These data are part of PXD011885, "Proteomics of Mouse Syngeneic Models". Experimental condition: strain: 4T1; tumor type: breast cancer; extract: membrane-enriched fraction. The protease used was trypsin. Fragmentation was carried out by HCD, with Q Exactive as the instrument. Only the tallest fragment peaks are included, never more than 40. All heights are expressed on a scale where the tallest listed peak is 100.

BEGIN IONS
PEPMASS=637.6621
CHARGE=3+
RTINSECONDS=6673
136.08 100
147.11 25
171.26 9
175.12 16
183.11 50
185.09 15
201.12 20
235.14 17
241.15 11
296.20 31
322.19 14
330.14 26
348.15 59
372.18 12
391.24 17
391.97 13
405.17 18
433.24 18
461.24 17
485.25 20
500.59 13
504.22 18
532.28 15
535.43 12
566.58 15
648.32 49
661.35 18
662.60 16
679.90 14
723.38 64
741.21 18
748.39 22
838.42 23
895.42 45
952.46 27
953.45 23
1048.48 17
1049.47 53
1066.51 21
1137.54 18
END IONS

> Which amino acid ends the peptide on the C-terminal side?
Lysine, K.

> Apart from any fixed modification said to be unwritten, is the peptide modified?
None.

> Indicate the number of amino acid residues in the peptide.
Residues: 18.

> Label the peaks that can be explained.
147.11 is y1 | 391.24 is y3 | 723.38 is y6 | 838.42 is y7 | 895.42 is y8 | 952.46 is y9 | 1066.51 is y10 | 1137.54 is y11 | 201.12 is b2 | 661.35 is b6 | 1048.48 is y10-H2O | 1049.47 is y10-NH3 | 183.11 is b2-H2O | 296.20 is b3-H2O | 185.09 is int PS | 330.14 is int PSY-H2O | 348.15 is int PSY | 461.24 is int LPSY | 532.28 is int PSYLA | 136.08 is Imm-Y

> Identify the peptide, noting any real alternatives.
VTLPSYLANGGDGFQMIK
Match confidence: 0.99

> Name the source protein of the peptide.
5'-nucleotidase (Nt5e, Q61503), residues 497 to 514.